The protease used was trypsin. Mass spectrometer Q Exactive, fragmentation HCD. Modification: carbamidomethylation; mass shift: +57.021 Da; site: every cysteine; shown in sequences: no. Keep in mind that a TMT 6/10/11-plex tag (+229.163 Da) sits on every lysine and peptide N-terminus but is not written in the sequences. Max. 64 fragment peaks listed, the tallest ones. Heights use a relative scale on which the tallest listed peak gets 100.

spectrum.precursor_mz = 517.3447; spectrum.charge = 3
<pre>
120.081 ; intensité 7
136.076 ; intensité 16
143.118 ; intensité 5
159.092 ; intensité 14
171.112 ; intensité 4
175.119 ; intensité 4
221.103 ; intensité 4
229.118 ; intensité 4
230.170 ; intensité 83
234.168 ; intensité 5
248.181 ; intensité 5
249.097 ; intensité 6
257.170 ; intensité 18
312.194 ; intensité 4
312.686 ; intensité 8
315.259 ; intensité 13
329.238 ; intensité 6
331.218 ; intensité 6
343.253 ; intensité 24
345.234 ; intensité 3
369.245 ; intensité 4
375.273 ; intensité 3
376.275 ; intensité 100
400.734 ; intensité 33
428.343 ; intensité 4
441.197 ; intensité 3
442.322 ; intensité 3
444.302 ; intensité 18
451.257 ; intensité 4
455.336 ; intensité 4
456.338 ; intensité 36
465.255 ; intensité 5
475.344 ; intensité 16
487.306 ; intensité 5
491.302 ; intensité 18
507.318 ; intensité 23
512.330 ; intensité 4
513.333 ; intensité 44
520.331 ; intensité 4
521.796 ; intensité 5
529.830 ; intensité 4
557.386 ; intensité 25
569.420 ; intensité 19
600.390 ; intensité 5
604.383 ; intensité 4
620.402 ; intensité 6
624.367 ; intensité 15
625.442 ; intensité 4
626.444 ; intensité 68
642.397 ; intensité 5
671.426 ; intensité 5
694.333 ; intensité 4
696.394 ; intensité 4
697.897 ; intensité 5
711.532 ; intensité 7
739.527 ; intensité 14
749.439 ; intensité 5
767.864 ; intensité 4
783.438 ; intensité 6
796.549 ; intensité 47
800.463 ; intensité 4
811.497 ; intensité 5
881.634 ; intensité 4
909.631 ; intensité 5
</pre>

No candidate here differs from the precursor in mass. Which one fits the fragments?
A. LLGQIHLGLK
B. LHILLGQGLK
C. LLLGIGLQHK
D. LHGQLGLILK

C. Match counts for b and y ions: 4 for A, 3 for B, 13 for C and 3 for D.

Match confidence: very high
Ion assignments: y1 = 376.275, y2 = 513.333, y2²⁺ = 257.170, y5 = 811.497, y7²⁺ = 491.302, y9²⁺ = 604.383, b1 = 343.253, b2 = 456.338, b3 = 569.420, b4 = 626.444, b5 = 739.527, b6 = 796.549, b7 = 909.631, y3-NH3 = 624.367, y3-NH3²⁺ = 312.686, a1 = 315.259, a2 = 428.343, a5 = 711.532, a7 = 881.634, int(LG-CO) = 143.118, int(LG) = 171.112, whole tag = 230.170